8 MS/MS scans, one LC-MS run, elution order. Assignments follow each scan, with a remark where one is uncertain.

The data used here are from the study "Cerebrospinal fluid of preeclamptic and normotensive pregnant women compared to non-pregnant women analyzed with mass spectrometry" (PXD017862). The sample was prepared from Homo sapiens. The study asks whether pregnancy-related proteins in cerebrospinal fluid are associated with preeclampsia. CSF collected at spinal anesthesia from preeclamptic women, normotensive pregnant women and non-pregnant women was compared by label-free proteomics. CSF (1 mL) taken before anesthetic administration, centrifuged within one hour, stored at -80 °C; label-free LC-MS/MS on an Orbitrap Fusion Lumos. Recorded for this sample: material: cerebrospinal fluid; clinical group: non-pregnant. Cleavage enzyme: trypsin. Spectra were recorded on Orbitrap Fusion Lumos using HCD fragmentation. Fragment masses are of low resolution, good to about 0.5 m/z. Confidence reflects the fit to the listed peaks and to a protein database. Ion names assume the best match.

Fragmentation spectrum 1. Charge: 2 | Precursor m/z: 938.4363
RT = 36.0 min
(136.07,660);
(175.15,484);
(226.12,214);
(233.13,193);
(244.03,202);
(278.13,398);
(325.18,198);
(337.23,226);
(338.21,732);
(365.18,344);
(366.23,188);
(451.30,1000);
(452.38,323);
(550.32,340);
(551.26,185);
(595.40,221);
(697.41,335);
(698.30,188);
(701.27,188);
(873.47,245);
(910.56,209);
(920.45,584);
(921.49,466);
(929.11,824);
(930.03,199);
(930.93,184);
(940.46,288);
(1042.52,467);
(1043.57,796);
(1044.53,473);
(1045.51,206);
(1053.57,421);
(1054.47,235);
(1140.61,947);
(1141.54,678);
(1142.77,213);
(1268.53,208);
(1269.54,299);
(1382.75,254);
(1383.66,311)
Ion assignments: 175.15 is y1, 338.21 is y2, 451.30 is y3, 550.32 is y4, 697.41 is y5, 940.46 is y7, 1141.54 is y9, 1269.54 is y10, 1383.66 is y11, 278.13 is b2, 365.18 is b3, 337.23 is a3, 929.11 is prec-H2O++, 452.38 is y3 13C, 698.30 is y5 13C
ID: YNSQNQSNNQ[+0.9840]FVLYR (about even, 45%); else YNSQNQSNN[+0.9840]QFVLYR (less likely, 25%); else YNSQNQ[+0.9840]SNNQFVLYR (less likely, 5%)
Same sequence; the site is what is uncertain.

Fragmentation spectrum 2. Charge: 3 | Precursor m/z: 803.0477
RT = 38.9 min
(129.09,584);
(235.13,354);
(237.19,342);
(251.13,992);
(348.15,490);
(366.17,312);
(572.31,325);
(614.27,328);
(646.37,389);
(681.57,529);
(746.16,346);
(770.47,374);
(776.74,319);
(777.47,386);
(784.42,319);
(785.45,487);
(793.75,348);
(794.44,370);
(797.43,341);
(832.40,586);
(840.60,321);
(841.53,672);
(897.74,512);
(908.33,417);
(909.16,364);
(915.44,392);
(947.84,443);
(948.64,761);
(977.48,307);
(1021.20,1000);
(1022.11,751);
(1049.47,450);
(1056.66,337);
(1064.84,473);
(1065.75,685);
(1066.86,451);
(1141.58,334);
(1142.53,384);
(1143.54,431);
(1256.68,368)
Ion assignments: 646.37 is y6, 915.44 is y9, 776.74 is y15++, 897.74 is y17++, 947.84 is y18++, 681.57 is y19+++, 1064.84 is y20++, 366.17 is b3, 614.27 is b5, 129.09 is y1-H2O, 251.13 is a2, 797.43 is prec-H2O+++
ID: DYSFTIQAYDCGKGPDGTNVKK (highly likely, 90%)
Matched intensity: 31%; Protein: Calsyntenin-1 (CLSTN1, O94985); Residues the ladder does not order: D1-Y2, I6-Q7, A8-K13, G14-D16, G17-K22

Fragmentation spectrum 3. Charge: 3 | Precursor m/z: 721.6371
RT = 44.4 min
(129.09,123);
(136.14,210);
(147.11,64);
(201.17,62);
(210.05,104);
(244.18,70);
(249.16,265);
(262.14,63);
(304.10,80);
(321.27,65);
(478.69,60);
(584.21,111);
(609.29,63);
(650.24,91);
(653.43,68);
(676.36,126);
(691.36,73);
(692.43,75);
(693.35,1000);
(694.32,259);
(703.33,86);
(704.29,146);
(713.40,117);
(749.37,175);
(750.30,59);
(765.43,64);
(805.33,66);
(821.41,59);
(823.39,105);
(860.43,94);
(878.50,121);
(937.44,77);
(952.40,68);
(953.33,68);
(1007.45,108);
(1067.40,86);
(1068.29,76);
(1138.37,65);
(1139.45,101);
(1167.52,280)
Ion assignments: 147.11 is y1, 749.37 is y7, 244.18 is b4++, 805.33 is b7, 952.40 is b8, 129.09 is y1-H2O, 860.43 is y8-NH3, 1007.45 is y18-H2O++, 584.21 is b5-NH3, 136.14 is Imm-Y, 750.30 is y7 13C
ID: MHSMNGFM[+15.9949]YGNQPGLTMCK (about even, 50%); else M[+15.9949]HSMNGFMYGNQPGLTMCK (less likely, 15%); else MHSM[+15.9949]NGFMYGNQPGLTMCK (less likely, 15%)
Same sequence; the site is what is uncertain.

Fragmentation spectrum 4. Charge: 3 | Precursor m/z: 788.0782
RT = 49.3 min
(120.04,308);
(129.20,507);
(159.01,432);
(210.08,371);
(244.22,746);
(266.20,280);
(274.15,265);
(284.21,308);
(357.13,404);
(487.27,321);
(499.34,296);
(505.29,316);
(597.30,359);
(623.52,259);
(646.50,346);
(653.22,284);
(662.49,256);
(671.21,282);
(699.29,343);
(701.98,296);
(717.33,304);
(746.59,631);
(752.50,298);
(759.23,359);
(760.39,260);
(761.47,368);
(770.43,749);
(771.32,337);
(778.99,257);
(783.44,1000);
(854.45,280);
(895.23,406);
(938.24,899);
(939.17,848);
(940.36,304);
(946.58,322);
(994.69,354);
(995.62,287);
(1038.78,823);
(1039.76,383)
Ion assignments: 244.22 is y2, 597.30 is y6, 854.45 is y8, 701.98 is y12++, 895.23 is y15++, 938.24 is y16++, 1038.78 is y18++, 487.27 is b5
ID: ASQSISSWLAWYQQ[+0.9840]KPGKAPK (more likely than not, 75%); else ASQSISSWLAWYQ[+0.9840]QKPGKAPK (less likely, 10%)
Same sequence; the site is what is uncertain.
Protein: Immunoglobulin kappa variable 1-5 (IGKV1-5, P01602)

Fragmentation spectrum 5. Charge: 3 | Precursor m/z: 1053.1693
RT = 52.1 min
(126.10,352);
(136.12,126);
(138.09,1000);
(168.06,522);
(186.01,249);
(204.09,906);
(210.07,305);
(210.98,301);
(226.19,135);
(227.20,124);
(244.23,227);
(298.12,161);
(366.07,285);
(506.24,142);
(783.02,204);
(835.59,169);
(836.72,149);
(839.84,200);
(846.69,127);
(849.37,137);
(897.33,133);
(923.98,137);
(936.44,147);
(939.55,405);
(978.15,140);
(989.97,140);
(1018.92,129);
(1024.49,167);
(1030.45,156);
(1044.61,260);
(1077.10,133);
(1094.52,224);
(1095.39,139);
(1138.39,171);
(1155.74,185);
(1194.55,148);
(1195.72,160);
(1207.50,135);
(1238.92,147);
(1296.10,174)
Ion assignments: nothing assigned
ID: no reliable match

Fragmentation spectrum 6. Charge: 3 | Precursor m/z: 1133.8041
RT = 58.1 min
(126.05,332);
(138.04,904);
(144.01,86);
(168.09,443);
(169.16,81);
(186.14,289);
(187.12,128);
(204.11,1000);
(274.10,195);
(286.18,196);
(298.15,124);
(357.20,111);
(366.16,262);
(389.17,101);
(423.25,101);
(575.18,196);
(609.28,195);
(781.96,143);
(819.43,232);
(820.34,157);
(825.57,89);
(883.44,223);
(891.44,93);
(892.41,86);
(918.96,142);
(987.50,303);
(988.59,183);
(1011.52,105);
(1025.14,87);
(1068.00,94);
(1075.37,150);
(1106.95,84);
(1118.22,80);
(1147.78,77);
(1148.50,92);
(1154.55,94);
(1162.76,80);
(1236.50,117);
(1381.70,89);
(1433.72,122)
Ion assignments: 423.25 is y3, 609.28 is y5, 819.43 is y7, 987.50 is y9, 1147.78 is y10, 918.96 is y16++, 1162.76 is y20++, 389.17 is b3, 1075.37 is b9, 781.96 is b13++, 1154.55 is b10-H2O, 1118.22 is b19-NH3++, 820.34 is y7 13C, 988.59 is y9 13C
ID: VC[+57.0215]ELDENNTPMC[+57.0215]VC[+57.0215]Q[+0.9840]DPTSC[+57.0215]PAPIGEFEK via the M+1 peak (more likely than not, 65%)

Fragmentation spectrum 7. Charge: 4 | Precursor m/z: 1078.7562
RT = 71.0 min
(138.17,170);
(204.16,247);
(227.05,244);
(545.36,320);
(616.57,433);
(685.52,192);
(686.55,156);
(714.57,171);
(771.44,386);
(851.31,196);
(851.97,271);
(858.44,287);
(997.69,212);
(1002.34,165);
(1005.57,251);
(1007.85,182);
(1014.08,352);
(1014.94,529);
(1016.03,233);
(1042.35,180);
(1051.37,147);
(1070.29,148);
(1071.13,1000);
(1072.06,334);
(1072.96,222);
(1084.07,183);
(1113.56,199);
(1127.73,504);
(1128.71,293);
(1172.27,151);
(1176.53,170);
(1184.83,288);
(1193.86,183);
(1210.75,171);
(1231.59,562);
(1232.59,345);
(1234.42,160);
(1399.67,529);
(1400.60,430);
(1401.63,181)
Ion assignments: 545.36 is y5, 771.44 is y7, 858.44 is y8, 1005.57 is y9, 1231.59 is y11, 616.57 is y11++, 1399.67 is y13, 685.52 is b5, 851.97 is b15++, 1014.94 is b18++, 1071.13 is b19++, 714.57 is b19+++, 1127.73 is b20++, 1232.59 is y11 13C, 1400.60 is y13 13C
ID: YRLHDNQN[+0.9840]GWSGDSAPVELILSDETLPAPEFSPEPESGR via the M+1 peak (about even, 50%); else YRLHDNQ[+0.9840]N[+0.9840]GWSGDSAPVELILSDETLPAPEFSPEPESGR (less likely, 10%); else YRLHDN[+0.9840]QN[+0.9840]GWSGDSAPVELILSDETLPAPEFSPEPESGR (less likely, 5%)

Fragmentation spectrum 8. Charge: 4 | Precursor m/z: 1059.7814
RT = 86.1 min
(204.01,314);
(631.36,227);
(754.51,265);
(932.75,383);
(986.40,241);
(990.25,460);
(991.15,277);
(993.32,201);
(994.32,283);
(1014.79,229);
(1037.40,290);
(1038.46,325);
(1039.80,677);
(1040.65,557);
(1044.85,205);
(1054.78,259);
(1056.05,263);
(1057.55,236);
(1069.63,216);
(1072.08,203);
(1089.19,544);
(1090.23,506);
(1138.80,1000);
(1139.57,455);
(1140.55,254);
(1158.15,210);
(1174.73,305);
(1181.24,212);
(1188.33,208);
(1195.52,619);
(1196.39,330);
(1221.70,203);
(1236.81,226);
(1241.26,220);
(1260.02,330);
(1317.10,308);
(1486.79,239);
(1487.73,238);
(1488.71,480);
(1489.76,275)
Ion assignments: 1236.81 is y11, 932.75 is y16++, 990.25 is y17++, 1039.80 is y18++, 1089.19 is y19++, 1138.80 is y20++, 1195.52 is y21++, 1260.02 is y22++, 631.36 is b6, 1488.71 is b15, 1241.26 is b24-H2O++, 1054.78 is prec-H2O++++, 1489.76 is b15 13C
ID: AFALDLGGSTLEDPTDLEIVVVDQNDNRPAFLQEAFTGR via the M+2 peak (less likely, 35%); else AFALDLGGSTLEDPTDLEIVVVDQNDN[+0.9840]RPAFLQEAFTGR via the M+1 peak (less likely, 30%); else AFALDLGGSTLEDPTDLEIVVVDQNDNRPAFLQ[+0.9840]EAFTGR via the M+1 peak (less likely, 20%); else AFALDLGGSTLEDPTDLEIVVVDQN[+0.9840]DNRPAFLQEAFTGR via the M+1 peak (less likely, 5%)
Either deamidation, or the instrument picked a heavier isotope.
Protein: Cadherin-15 (CDH15, P55291)